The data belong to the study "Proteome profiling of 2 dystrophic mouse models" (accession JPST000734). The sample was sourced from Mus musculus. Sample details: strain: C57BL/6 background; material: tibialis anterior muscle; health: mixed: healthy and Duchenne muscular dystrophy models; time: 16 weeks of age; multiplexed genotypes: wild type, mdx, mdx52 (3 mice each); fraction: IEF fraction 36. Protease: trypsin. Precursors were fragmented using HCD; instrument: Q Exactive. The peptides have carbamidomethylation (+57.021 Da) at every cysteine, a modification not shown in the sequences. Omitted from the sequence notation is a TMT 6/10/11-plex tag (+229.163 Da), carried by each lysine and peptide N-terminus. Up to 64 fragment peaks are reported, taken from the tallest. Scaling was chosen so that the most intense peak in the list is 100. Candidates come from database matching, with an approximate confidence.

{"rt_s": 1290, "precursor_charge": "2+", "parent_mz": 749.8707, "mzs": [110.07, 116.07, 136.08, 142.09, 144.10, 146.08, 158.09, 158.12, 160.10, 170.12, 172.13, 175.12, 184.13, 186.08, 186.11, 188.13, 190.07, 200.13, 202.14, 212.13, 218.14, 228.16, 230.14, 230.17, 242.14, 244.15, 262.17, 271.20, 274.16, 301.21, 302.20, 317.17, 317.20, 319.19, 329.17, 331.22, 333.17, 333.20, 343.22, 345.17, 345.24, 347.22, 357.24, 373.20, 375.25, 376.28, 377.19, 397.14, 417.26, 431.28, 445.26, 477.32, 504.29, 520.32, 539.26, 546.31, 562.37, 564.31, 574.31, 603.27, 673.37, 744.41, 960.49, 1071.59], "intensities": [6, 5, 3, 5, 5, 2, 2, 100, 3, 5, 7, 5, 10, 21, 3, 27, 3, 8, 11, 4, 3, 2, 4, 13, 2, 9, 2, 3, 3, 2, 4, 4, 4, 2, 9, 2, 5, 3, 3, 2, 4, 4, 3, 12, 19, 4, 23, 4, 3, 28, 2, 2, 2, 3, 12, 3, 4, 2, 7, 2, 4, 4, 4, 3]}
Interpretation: SQEVATN(deam)SNYR
Assignment confidence: 80%
Other possibilities: something else 20%
Identified fragments: {"Imm-Y": 136.08, "y1-NH3": 158.09, "y1": 175.12, "tag ion": 230.17, "b1": 317.20, "b2": 445.26, "y4": 539.26, "a3": 546.31, "b3": 574.31, "b4": 673.37, "b5": 744.41, "b7": 960.49}